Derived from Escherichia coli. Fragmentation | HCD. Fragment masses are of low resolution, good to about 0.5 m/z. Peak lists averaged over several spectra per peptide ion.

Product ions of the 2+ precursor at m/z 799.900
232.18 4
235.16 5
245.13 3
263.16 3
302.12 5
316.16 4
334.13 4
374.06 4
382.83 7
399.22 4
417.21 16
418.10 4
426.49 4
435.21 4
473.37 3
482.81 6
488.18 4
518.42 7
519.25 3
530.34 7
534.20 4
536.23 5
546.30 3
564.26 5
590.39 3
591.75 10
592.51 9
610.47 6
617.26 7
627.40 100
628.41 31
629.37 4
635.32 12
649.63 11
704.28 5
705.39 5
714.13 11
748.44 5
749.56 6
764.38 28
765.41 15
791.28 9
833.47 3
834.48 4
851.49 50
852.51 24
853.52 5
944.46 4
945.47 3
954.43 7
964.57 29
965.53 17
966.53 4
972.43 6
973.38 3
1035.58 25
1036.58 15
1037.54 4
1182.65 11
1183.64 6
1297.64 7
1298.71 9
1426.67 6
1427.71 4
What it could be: {"TAEDFALSHPGGALGR": "99%"}
PTMs: none; Bonds covered: 12 of 15; Source protein: Arabinose 5-phosphate isomerase KdsD (kdsD, P45395); Stretches of unproven order: G12-L14, G15-R16
Peak annotations: y2 at 232.18, b3 at 302.12, y8 2+ at 382.83, b4 at 417.21, b4 isotope at 418.10, y5 at 473.37, y10 2+ at 482.81, y11 2+ at 518.42, y6 at 530.34, a5 at 536.23, b5-H2O at 546.30, b5 at 564.26, y12 2+ at 591.75, b6-H2O at 617.26, y7 at 627.40, y7 isotope at 628.41, b6 at 635.32, y13 2+ at 649.63, y14 2+ at 714.13, b7 at 748.44, y15 2+ at 749.56, y8 at 764.38, y8 isotope at 765.41, y9-H2O at 833.47, y9-NH3 at 834.48, y9 at 851.49, y9 isotope at 852.51, a9 at 944.46, b9-H2O at 954.43, y10 at 964.57, y10 isotope at 965.53, b9 at 972.43, b9 isotope at 973.38, y11 at 1035.58, y11 isotope at 1036.58, y12 at 1182.65, y13 at 1297.64, y14 at 1426.67, y14 isotope at 1427.71